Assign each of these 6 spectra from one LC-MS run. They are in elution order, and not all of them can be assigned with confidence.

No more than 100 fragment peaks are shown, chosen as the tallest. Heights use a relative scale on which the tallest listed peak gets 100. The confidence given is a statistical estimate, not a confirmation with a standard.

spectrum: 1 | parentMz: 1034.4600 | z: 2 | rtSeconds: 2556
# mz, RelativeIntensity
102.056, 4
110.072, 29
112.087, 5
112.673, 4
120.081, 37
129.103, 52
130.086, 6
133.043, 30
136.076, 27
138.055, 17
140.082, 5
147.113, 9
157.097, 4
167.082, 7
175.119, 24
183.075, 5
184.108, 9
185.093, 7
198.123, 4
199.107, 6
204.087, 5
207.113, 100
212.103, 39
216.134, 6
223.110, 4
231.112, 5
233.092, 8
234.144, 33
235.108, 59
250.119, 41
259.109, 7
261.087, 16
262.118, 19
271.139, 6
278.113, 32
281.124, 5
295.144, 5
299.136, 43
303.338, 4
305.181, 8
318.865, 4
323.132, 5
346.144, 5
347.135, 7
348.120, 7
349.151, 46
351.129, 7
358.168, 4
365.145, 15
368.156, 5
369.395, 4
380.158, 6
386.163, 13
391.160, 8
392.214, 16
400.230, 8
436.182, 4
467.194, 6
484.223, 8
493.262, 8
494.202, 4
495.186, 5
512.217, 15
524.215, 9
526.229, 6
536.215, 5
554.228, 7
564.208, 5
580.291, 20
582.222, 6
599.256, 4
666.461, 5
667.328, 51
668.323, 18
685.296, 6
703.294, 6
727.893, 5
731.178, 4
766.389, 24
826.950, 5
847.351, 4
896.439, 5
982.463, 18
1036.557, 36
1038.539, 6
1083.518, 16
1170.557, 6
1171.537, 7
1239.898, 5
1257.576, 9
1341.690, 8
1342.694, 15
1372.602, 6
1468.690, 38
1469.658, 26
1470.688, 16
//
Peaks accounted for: 102.056 Imm-E; 120.081 Imm-F; 129.103 y1-H2O; 130.086 y1-NH3; 136.076 Imm-Y; 147.113 y1; 157.097 int. SP-CO; 167.082 int. SP-H2O; 185.093 int. SP; 207.113 a2; 216.134 y2-H2O; 234.144 y2; 235.108 b2; 250.119 int. NY-CO; 262.118 int. FN; 278.113 int. NY; 305.181 y3; 347.135 int. NYS-H2O; 349.151 b3; 365.145 int. NYS; 392.214 y4; 484.223 a4; 493.262 y5; 494.202 b4-H2O; 495.186 b4-NH3; 512.217 b4; 580.291 y6; 582.222 b5-NH3; 599.256 b5; 667.328 y7; 766.389 y8; 982.463 y10; 1083.518 y11; 1170.557 y12; 1257.576 y13; 1372.602 y14; 1469.658 y15
Proposed peptide: SFNYSPN(deam)SSTSEVSSTSASK - 50%; SFNYSPNSSTSEVSSTSASK as its M+1 isotope - 40%
Protein match: Regulation of nuclear pre-mRNA domain-containing protein 2 (RPRD2, Q5VT52)

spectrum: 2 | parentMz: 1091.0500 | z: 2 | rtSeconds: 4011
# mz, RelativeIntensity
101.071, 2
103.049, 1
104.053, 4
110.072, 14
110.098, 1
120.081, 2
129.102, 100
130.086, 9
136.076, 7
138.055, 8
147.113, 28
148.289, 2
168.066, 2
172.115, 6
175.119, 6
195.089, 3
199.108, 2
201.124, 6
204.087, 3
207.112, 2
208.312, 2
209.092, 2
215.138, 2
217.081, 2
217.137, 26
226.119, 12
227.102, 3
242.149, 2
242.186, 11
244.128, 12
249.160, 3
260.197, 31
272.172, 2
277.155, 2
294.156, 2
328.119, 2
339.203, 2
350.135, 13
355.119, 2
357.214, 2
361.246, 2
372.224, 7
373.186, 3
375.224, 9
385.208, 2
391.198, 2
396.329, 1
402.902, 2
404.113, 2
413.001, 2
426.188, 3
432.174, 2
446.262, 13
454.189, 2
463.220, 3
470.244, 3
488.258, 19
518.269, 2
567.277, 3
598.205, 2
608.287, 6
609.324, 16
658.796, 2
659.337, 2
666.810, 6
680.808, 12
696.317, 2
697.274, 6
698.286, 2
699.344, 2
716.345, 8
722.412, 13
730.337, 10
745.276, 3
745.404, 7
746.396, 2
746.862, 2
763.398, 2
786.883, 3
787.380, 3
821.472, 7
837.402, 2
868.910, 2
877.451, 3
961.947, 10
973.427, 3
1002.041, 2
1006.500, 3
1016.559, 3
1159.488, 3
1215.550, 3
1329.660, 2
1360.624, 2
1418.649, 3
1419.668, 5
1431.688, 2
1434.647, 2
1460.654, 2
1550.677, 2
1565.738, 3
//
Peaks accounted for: 104.053 Imm-M; 110.072 Imm-H; 120.081 Imm-F; 129.102 y1-H2O; 130.086 y1-NH3; 136.076 Imm-Y; 147.113 y1; 195.089 int. GH; 217.137 a2; 242.186 y2-H2O; 244.128 int. KD; 249.160 int. LY-CO; 260.197 y2; 277.155 int. LY; 294.156 int. GHV; 350.135 int. YAD; 355.119 int. C(cam)GH; 357.214 y3-H2O; 372.224 int. KDK; 375.224 y3; 391.198 int. DKF; 446.262 y4; 454.189 int. C(cam)GHV; 463.220 int. LYAD; 470.244 b4-H2O; 488.258 b4; 609.324 y5; 680.808 b11²⁺; 722.412 y6; 730.337 b12²⁺; 745.404 b6-H2O; 746.396 b6-NH3; 786.883 b13²⁺; 787.380 b13²⁺+i; 821.472 y7; 877.451 b7; 1006.500 b8; 1360.624 b11; 1418.649 y12; 1565.738 y13
Proposed peptide: MLKDKFNEC(cam)GHVLYADIK - 99%
Modified residues: carbamidomethylation on C9; Protein match: Heterogeneous nuclear ribonucleoprotein M (HNRNPM, P52272)

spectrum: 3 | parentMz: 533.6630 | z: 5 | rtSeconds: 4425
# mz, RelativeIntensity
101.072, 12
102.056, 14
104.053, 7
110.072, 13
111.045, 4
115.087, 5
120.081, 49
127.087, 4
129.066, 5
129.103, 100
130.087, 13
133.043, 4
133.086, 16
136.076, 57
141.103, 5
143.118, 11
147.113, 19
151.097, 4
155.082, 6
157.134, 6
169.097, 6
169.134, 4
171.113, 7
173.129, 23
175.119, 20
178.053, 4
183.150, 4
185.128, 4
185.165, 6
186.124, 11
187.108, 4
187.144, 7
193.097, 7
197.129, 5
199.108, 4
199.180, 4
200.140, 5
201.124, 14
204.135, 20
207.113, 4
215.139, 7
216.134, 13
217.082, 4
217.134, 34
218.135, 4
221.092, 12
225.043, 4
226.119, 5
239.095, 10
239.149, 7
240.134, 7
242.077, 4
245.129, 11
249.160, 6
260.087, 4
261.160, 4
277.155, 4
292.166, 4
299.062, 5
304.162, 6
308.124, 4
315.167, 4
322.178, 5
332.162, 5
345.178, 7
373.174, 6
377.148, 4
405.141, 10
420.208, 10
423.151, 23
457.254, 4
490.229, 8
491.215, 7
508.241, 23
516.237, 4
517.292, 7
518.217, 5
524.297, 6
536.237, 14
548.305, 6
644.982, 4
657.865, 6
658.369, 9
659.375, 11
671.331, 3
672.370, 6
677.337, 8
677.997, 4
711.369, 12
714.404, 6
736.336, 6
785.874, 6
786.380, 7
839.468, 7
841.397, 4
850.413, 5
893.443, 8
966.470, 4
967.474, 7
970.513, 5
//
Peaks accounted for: 101.072 Imm-Q; 102.056 Imm-E; 104.053 Imm-M; 120.081 Imm-F; 129.103 y1-H2O; 130.087 y1-NH3; 136.076 Imm-Y; 147.113 y1; 186.124 y2-H2O; 187.108 y2-NH3; 193.097 a2; 204.135 y2; 221.092 b2; 242.077 int. GSD-H2O; 260.087 int. GSD; 308.124 b3; 315.167 y3-H2O; 332.162 int. PFS; 345.178 int. KSE; 373.174 int. GSDI; 405.141 b4-H2O; 420.208 y4; 423.151 b4; 508.241 a5; 518.217 b5-H2O; 536.237 b5; 548.305 y5; 644.982 y16³⁺; 677.337 y17³⁺; 711.369 y6; 736.336 y12²⁺; 785.874 y13²⁺; 786.380 y13²⁺+i; 839.468 y7; 841.397 y14-NH3²⁺; 893.443 y15²⁺; 966.470 b9; 970.513 y8
Proposed peptide: YGSDIVPFSKVDEEQMKYKSEGK - 99%
Modified residues: none; Protein match: X-ray repair cross-complementing protein 5 (XRCC5, P13010)

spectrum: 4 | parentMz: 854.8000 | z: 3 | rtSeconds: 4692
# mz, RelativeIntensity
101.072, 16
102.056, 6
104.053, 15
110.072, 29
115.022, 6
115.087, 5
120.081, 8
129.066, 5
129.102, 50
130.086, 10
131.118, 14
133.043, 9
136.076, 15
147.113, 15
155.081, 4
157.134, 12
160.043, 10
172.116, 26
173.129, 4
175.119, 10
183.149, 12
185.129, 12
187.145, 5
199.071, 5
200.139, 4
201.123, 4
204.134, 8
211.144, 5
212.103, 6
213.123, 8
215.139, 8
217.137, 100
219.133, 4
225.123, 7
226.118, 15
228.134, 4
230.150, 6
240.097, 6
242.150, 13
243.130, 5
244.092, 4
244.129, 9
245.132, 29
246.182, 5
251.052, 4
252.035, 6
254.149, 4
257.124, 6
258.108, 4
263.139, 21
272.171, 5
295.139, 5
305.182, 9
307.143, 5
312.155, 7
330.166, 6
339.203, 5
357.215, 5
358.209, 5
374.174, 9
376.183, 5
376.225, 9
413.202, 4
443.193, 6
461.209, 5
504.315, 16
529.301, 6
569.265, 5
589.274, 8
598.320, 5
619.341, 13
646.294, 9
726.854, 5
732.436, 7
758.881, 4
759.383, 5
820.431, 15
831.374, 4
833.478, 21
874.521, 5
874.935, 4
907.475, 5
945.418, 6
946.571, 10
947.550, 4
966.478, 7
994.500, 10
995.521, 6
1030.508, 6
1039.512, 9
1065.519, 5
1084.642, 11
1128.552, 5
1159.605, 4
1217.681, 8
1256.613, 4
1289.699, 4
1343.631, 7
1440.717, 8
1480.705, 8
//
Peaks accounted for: 101.072 Imm-Q; 102.056 Imm-E; 104.053 Imm-M; 129.102 y1-H2O; 130.086 y1-NH3; 147.113 y1; 204.134 y2; 217.137 a2; 244.092 int. AGD; 245.132 b2; 257.124 int. QAG; 305.182 y3; 312.155 int. IES-H2O; 330.166 int. IES; 357.215 int. IDK; 358.209 y4-H2O; 374.174 b3; 376.225 y4; 443.193 b4-H2O; 461.209 b4; 504.315 y5; 619.341 y6; 732.436 y7; 758.881 b14²⁺; 759.383 b14²⁺+i; 833.478 y8; 946.571 y9; 1217.681 y12
Proposed peptide: MIESLTKDKVQAGDVITIDKATGK as its M+1 isotope - 85%
Modified residues: none; Protein match: RuvB-like 2 (RUVBL2, Q9Y230)

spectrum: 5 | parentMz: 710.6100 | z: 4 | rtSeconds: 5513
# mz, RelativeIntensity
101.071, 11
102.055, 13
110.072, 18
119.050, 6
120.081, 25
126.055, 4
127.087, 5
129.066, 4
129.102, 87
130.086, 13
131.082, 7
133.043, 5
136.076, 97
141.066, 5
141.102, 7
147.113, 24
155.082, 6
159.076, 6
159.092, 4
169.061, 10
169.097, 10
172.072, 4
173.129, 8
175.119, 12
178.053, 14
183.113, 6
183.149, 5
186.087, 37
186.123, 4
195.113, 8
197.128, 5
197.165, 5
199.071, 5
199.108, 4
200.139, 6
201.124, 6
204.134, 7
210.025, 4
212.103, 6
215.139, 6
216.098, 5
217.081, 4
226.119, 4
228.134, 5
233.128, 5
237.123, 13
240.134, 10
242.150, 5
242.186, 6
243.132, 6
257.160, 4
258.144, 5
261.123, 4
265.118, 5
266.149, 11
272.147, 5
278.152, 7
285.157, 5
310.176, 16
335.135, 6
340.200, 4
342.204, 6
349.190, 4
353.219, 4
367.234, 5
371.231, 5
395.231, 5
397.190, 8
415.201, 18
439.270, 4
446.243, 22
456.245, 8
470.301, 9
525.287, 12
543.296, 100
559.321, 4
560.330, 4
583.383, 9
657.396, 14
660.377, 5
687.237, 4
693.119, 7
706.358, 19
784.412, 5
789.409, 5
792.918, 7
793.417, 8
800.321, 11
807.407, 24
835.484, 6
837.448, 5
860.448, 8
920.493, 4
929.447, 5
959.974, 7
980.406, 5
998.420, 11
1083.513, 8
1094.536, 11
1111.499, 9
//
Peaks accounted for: 101.071 Imm-Q; 102.055 Imm-E; 129.102 y1-H2O; 130.086 y1-NH3; 136.076 Imm-Y; 147.113 y1; 242.186 b2; 261.123 y2-NH3; 266.149 int. PPA; 272.147 y5²⁺; 278.152 y2; 342.204 int. LEV; 349.190 y3; 353.219 b3-H2O; 371.231 b3; 397.190 int. PPAM; 446.243 y4; 470.301 b4; 543.296 y5; 583.383 b5; 706.358 y6; 784.412 b14-NH3²⁺; 792.918 b14²⁺; 793.417 b14²⁺+i; 807.407 y7; 920.493 y8
Proposed peptide: KLEVLQSQKGQESEYGN(deam)ITYPPAMK - 50%; KLEVLQSQ(deam)KGQESEYGNITYPPAMK - 15%; KLEVLQSQKGQ(deam)ESEYGNITYPPAMK - 15%; KLEVLQ(deam)SQKGQESEYGNITYPPAMK - 10%
Protein match: Tyrosine-protein phosphatase non-receptor type 6 (PTPN6, P29350)

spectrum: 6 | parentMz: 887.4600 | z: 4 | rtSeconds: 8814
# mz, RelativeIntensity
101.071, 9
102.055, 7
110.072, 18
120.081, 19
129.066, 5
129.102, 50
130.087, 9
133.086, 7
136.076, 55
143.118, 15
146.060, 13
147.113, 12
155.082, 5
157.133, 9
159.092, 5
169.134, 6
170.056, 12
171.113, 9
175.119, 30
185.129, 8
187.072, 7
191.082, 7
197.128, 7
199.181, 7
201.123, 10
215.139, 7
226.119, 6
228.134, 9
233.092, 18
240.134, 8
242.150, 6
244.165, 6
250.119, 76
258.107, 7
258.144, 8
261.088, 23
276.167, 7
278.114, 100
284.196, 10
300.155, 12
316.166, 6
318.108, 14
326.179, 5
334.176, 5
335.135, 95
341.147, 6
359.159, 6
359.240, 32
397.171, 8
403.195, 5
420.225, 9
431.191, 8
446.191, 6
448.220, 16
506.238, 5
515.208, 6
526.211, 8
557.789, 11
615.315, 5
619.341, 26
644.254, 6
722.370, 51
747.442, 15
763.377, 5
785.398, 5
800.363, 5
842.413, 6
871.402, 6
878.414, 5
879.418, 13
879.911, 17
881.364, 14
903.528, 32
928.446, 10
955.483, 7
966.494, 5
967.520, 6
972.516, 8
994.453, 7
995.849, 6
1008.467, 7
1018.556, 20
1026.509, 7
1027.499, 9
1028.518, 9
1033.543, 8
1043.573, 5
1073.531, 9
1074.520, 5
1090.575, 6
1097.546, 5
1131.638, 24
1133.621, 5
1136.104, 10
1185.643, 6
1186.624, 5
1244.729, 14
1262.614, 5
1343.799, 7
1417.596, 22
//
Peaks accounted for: 101.071 Imm-Q; 102.055 Imm-E; 110.072 Imm-H; 129.102 y1-H2O; 130.087 y1-NH3; 136.076 Imm-Y; 143.118 int. GI-CO; 147.113 y1; 157.133 int. LA-CO; 171.113 int. GI; 185.129 int. LA; 187.072 int. AD; 228.134 int. QV; 250.119 a2; 258.107 int. EQ; 258.144 y2-H2O; 261.088 b2-NH3; 278.114 b2; 284.196 int. GIL; 300.155 int. LAD; 318.108 b3-NH3; 334.176 int. YGI; 335.135 b3; 341.147 int. TEQ-H2O; 359.159 int. TEQ; 420.225 a4; 431.191 b4-NH3; 448.220 b4; 615.315 b6-NH3; 619.341 y6; 747.442 y7; 903.528 y9; 995.849 y28³⁺; 1018.556 y10; 1033.543 y29³⁺; 1043.573 y19²⁺; 1131.638 y11; 1136.104 y21²⁺; 1185.643 y22²⁺; 1244.729 y12; 1343.799 y13
Proposed peptide: NYGILADATEQVGQHKDAYQVILDGVKGGTKEK as its M+1 isotope - 75%; NYGILADATEQ(deam)VGQHKDAYQVILDGVKGGTKEK - 15%
Protein match: Apoptosis inhibitor 5 (API5, Q9BZZ5)

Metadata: Taxonomy: Homo sapiens. Experimental condition: material: peripheral blood mononuclear cells; treatment: inflammatory stimulation plus dexamethasone; extract: nuclear proteins; method: Q Exactive LC-MS/MS. Proteins were digested with trypsin. The technique used to fragment the peptides was HCD.